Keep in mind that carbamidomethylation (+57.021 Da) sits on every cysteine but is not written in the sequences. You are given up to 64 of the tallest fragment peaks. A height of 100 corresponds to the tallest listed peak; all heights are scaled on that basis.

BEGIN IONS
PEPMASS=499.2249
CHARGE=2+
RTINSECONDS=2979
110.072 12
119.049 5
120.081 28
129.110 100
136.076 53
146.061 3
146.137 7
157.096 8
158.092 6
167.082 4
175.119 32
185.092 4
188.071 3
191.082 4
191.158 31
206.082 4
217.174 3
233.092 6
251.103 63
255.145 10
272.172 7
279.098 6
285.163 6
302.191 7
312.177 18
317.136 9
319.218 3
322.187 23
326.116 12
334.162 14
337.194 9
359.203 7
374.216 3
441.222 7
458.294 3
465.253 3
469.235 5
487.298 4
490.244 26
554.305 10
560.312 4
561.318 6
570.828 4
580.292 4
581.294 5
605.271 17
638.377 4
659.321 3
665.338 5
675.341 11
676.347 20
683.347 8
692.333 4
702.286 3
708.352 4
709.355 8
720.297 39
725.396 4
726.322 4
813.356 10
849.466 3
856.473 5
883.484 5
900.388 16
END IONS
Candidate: PSSSMADFR (very strong, 98%)
PTMs: none
Calculated monoisotopic mass: 996.4335 Da
Mass error: +1.8 ppm
Matched intensity: 21%
Protein match: NAD-dependent protein deacylase sirtuin-5, mitochondrial (SIRT5, Q9NXA8)
Protein positions: 36-44
Taxon: Homo sapiens
Residues whose order the peaks leave open: S4-D7
What each peak is: y1 at 175.12 | y2 at 322.19 | y6 at 726.32 | y7 at 813.36 | y8 at 900.39 | b2 at 185.09 | y1-NH3 at 158.09 | y4-H2O at 490.24 | b2-H2O at 167.08 | a2 at 157.10 | immonium F at 120.08

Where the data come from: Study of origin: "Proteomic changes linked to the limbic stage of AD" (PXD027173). The sample was prepared from Homo sapiens. Experimental condition: material: brain tissue, entorhinal cortex; clinical group: Alzheimer's disease (Braak stage III-IV); extract: NAS-d3 chemical acetylation, unenriched peptides (global proteome and acetylome). Proteins were cut into peptides with trypsin. Acquisition details: instrument Q Exactive HF, fragmentation HCD.